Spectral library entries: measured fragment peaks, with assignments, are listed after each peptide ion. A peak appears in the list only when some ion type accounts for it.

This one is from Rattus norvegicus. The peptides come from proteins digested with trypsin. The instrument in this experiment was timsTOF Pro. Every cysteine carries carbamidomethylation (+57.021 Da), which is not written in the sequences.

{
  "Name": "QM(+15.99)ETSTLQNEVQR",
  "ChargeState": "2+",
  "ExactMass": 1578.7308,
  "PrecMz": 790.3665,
  "mz_values": [303.181, 402.246, 405.146, 652.831, 773.388, 781.370, 886.470, 1074.536, 1175.605],
  "intensity_values": [124, 100, 152, 132, 276, 1000, 245, 95, 147],
  "ann": ["y2", "y3", "b3", "y11^2", "y6", "parent-H2O^2", "y7", "y9", "y10"]
}
Est. probability: 99%